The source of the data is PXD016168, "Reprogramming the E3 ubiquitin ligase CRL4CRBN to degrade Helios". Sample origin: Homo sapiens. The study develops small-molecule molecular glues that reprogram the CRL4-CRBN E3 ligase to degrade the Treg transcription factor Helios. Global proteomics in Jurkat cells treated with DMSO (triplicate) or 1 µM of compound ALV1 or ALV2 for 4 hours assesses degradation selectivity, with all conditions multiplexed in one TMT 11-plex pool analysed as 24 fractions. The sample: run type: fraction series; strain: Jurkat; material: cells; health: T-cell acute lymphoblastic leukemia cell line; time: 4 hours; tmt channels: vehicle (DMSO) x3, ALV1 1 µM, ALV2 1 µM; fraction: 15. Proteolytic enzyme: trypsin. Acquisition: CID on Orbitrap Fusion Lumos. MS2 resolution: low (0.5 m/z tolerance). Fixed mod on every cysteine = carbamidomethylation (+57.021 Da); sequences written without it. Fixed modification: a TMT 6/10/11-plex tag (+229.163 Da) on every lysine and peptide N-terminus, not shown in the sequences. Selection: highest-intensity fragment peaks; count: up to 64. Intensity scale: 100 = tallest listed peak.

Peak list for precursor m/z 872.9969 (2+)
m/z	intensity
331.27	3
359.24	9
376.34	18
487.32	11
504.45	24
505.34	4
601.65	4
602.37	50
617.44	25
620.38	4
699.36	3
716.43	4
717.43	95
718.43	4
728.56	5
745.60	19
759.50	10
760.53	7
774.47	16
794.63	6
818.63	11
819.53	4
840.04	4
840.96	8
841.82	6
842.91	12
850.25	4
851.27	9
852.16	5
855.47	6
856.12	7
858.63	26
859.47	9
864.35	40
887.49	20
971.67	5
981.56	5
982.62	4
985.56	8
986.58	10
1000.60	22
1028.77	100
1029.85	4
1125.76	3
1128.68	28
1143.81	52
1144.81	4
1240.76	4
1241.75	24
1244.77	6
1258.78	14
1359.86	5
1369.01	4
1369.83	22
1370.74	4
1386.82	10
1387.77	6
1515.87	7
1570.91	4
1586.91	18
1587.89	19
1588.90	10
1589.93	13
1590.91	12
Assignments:
  376.34 y1
  504.45 y2
  617.44 y3
  745.60 y4
  858.63 y5
  971.67 y6
  1028.77 y7
  1143.81 y8
  1258.78 y9
  1386.82 y10
  359.24 b1
  487.32 b2
  602.37 b3
  717.43 b4
  774.47 b5
  887.49 b6
  1000.60 b7
  1128.68 b8
  1241.75 b9
  1369.83 b10
  728.56 y4-NH3
  1125.76 y8-H2O
  1240.76 y9-H2O
  699.36 b4-H2O
  331.27 a1
  864.35 prec-H2O++
  505.34 y2 M+1
  718.43 b4 M+1
  859.47 y5 M+1
  1029.85 y7 M+1
  1144.81 y8 M+1
  1370.74 b10 M+1
  1387.77 y10 M+1
Matches:
- EQDDGILQIQK: 0.99
Calculated monoisotopic mass: 1743.9773 Da
Mass error: +1.1 ppm
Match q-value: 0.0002
Organism: Homo sapiens
Neutral mass: 1743.979 Da